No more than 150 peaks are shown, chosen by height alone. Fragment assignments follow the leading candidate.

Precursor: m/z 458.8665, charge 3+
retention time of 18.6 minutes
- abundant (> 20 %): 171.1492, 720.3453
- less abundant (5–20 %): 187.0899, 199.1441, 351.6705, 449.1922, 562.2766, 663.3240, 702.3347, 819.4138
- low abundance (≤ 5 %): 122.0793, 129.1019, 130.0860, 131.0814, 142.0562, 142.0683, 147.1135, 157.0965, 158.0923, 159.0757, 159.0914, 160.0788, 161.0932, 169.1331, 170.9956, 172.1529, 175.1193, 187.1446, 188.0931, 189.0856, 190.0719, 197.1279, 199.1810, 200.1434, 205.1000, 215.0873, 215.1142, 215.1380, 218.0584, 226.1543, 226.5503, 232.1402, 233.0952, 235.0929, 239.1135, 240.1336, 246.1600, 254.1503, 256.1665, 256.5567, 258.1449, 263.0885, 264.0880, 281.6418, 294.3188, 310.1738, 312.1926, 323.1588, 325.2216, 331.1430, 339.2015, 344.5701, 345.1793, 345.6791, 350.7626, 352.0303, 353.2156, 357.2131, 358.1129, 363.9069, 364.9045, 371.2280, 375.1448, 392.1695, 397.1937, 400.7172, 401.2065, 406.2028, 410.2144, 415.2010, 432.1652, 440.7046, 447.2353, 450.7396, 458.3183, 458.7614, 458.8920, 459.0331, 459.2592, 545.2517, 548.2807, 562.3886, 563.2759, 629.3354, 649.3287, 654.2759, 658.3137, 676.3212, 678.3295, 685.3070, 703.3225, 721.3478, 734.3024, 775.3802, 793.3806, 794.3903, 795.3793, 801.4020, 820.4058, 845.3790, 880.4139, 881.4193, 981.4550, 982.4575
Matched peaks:
ion	m/z
y1	147.11
y2	310.17
y3	447.24
y4	548.28
y5	649.33
y7	793.38
y7 2+	397.19
y8	880.41
y8 2+	440.70
y9	981.46
b2	263.09
y1-H2O	129.10
y1-NH3	130.09
y7-H2O	775.38
a2	235.09
y7 isotope	794.39
y8 isotope	881.42
y9 isotope	982.46
Match: MMMTSGSTTHYK (0.90)
Mods: none; Molecular formula: C56H91N15O19S3; Error: -0.1 ppm; Explained intensity: 6%; Measured neutral mass: 1373.578 Da
Probably co-isolated: VVGTIGC[Carbamidomethyl]GR (2+, m/z 459.74): y1 175.12, b2 199.14, y2 232.14, b3 256.17, b4 357.21, y3 392.17, y4 449.19, y5 562.28, y6 663.32, y7 720.35, y8 819.41

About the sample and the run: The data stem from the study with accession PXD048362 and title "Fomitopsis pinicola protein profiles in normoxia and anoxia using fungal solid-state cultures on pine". The sample was sourced from Fomitopsis pinicola. Proteins were digested with trypsin. The spectra were recorded on Orbitrap Exploris 480.